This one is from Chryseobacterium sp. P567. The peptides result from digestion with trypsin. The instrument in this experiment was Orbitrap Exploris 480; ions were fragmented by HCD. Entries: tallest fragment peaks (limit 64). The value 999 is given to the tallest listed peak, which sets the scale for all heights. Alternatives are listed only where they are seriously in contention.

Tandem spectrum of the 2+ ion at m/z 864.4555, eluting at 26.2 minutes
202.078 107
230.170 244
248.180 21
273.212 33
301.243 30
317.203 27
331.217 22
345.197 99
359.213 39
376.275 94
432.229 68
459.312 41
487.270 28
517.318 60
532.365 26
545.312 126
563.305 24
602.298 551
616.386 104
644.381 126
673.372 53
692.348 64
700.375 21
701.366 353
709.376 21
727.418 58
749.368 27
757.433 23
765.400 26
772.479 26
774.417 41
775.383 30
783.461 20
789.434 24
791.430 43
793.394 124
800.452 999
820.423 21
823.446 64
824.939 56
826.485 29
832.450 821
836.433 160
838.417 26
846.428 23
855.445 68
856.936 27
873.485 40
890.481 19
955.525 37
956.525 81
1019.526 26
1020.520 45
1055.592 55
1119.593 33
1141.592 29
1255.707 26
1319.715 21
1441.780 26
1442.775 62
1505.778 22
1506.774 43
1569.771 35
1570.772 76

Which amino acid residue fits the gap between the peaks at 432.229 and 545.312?
The spacing of 113.083 matches leucine or isoleucine (L/I), whose residue mass is 113.084.

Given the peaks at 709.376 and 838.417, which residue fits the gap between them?
A difference of 129.041 is observed; it matches glutamate (E), residue mass 129.043.

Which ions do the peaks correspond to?
- y1+, 376.28
- y4+, 709.38
- y5+, 838.42
- b1+, 345.20
- b2+, 432.23
- b3+, 545.31
- b4+, 644.38
- b6+, 890.48
- b7+, 1019.53
- y2-CH4SO+, 459.31
- y5-CH4SO+, 774.42
- y6-CH4SO+, 873.49
- y7-CH4SO+, 1020.52
- y8-CH4SO+, 1119.59
- y10-CH4SO+, 1319.72
- b5-CH4SO+, 727.42
- b6-CH4SO+, 826.49
- b7-CH4SO+, 955.53
- b9-CH4SO+, 1141.59
- a1+, 317.20
- a3+, 517.32
- a4+, 616.39
- precursor-CH4SO++, 832.45
- precursor-H2O++, 855.45
- intact tag, 230.17

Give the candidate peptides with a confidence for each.
(tmt)-DSIVM(ox)VEGEM(ox)K(tmt)
Est. probability: 99%
Alternative assignments: n/a

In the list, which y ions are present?
y1, y4 and y5.

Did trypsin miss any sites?
No.